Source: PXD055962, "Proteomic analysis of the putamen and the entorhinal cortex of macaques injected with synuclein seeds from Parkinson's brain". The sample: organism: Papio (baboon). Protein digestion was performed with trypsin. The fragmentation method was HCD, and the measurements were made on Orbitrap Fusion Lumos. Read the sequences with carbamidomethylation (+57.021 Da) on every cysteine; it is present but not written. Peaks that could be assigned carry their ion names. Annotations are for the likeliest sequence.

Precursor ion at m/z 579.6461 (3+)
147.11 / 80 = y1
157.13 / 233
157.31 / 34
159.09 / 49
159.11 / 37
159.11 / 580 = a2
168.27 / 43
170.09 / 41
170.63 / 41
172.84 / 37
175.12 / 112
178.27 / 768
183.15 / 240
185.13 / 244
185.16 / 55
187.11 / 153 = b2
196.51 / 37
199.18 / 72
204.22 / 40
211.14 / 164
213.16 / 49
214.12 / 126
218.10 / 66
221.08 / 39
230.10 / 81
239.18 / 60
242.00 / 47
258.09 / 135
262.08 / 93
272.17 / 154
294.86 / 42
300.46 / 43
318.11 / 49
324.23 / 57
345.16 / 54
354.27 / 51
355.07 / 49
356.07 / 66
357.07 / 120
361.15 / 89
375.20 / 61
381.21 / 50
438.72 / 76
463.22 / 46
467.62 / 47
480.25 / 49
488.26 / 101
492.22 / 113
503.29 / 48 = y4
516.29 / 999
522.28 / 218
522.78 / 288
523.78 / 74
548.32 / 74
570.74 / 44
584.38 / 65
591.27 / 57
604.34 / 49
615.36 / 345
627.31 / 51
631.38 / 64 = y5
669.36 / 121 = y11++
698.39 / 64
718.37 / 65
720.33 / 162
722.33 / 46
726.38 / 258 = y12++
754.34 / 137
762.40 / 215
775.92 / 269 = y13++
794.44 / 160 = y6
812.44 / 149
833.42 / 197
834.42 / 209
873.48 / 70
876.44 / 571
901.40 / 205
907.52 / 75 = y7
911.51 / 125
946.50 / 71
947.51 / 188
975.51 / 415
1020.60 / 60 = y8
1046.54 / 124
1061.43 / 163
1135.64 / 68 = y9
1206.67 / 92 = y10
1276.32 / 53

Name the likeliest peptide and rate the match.
SVVNMADIIYKDQLK (99%)
Further peaks fit a co-eluting peptide: LPLLDIACNK, charge 2, m/z 578.82; its peaks: 211.14 = b2 | 324.23 = b3 | 492.22 = y4 | 720.33 = y6 | 833.42 = y7 | 946.50 = y8